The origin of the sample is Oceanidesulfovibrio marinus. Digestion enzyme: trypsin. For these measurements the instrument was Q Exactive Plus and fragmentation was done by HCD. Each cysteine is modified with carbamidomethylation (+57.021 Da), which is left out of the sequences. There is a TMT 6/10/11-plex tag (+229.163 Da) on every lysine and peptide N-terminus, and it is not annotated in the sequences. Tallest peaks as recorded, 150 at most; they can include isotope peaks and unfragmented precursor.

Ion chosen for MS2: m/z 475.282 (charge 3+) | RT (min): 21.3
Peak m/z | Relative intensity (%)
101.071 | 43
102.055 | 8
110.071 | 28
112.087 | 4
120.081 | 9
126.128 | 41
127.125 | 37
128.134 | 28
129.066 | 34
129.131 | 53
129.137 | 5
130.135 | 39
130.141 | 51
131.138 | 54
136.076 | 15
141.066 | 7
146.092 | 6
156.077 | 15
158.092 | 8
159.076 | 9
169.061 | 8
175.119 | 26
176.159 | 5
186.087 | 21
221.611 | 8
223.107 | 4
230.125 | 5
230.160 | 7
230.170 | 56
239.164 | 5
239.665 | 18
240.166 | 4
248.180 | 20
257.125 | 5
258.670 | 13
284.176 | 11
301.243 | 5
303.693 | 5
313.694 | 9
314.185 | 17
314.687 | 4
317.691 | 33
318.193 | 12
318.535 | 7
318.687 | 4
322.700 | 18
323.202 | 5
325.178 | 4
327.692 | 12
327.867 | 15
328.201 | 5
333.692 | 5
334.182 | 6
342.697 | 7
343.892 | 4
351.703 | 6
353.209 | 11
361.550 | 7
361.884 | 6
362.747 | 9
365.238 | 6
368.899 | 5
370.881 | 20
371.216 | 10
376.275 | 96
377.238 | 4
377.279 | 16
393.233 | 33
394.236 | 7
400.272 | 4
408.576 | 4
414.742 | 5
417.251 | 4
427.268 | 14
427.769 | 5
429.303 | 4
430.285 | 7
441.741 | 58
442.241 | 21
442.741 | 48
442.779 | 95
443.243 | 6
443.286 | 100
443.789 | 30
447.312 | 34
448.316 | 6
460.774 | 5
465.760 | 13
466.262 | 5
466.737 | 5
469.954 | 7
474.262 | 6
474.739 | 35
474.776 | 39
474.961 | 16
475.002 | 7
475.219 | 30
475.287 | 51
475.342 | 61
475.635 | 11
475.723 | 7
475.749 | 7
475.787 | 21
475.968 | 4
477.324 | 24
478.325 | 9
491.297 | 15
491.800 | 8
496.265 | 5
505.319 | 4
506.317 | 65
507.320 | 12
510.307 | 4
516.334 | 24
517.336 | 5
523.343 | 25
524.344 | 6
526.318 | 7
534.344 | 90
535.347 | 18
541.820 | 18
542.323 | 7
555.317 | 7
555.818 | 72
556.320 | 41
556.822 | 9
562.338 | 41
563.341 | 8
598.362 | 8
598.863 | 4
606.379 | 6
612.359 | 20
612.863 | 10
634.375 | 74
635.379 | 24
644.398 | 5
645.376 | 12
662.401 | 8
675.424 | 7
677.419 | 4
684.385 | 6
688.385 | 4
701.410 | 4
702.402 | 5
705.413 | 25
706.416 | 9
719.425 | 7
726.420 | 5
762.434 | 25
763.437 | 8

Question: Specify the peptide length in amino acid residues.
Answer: 9 residues in total.

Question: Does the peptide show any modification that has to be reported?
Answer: No, none to report.

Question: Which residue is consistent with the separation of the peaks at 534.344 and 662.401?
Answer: Between the peaks lies a gap of 128.057, matching glutamine (Q), for which the residue mass is 128.059.

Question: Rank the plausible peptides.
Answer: {"YIQAGQGTK": "secure, 99%"}

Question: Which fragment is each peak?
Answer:
- y1, 376.275
- y2, 477.324
- y2^2, 239.164
- y3, 534.344
- y4, 662.401
- y5, 719.425
- b1, 393.233
- b2, 506.317
- b3, 634.375
- b4, 705.413
- b5, 762.434
- y2-H2O^2, 230.160
- y3-H2O, 516.334
- y3-H2O^2, 258.670
- y4-H2O, 644.398
- y4-NH3, 645.376
- y4-H2O^2, 322.700
- y5-H2O, 701.410
- y5-NH3, 702.402
- y5-NH3^2, 351.703
- b4-NH3, 688.385
- a1, 365.238
- a3, 606.379
- a4, 677.419
- internal QAG, 257.125
- Imm-Q, 101.071
- Imm-Y, 136.076
- whole tag, 230.170
- tag reporter, 126.128
- tag reporter, 127.125
- tag reporter, 128.134
- tag reporter, 129.131
- tag reporter, 129.137
- tag reporter, 130.135
- tag reporter, 130.141
- tag reporter, 131.138
- y4-H2O^2 13C, 323.202
- y1 13C, 377.279
- b1 13C, 394.236
- y2 13C, 478.325
- b2 13C, 507.320
- y3-H2O 13C, 517.336
- y3 13C, 535.347
- b3 13C, 635.379
- b4 13C, 706.416
- b5 13C, 763.437

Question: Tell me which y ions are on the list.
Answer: y1, y2, y3, y4 and y5.

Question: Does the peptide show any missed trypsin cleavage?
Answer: Missed sites: 0.

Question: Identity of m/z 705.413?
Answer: m/z 705.413 corresponds to b4, i.e. the first 4 residues (YIQA), charge 1+.